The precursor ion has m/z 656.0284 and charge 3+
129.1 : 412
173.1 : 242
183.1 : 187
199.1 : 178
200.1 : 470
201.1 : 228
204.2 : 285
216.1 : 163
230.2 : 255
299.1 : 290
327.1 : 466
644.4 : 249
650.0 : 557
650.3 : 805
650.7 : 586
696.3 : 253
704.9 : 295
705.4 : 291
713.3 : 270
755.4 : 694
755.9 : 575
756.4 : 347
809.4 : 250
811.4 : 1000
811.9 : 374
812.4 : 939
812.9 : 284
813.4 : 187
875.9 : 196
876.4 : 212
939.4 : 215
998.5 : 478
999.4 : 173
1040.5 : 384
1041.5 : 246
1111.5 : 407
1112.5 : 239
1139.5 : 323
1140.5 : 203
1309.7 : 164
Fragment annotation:
y2: 204.2
y7: 811.4
y8: 939.4
y9: 1040.5
y10: 1139.5
y12: 1309.7
y13²⁺: 704.9
y14²⁺: 755.4
y15²⁺: 811.9
y17²⁺: 876.4
b2: 216.1
y1-H2O: 129.1
b2-NH3: 199.1
b4-NH3: 327.1
b9-H2O: 809.4
b8-H2O or y6-H2O: 696.3
p-H2O³⁺: 650.3
y9+i: 1041.5
y10+i: 1140.5
Best match: QSGALTVGIVTKPFSFEGK
Confidence: 99%
PTMs: none | Molecular formula: C90H144N22O27 | Monoisotopic mass: 1965.0571 Da | Backbone bonds with an ion: 10 of 18 | Order taken from the database: Q1-S2, G3-A4, G8-I9, P13-E17, G18-K19

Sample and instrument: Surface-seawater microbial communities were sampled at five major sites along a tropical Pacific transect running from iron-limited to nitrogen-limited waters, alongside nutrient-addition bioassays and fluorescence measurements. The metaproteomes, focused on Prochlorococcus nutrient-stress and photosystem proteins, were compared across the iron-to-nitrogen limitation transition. Sample details: organism: marine plankton community; material: filtered near-surface seawater particles. Proteins were digested with trypsin. Spectra were recorded on Orbitrap Fusion using HCD fragmentation. Fragment masses are of low resolution, good to about 0.5 m/z.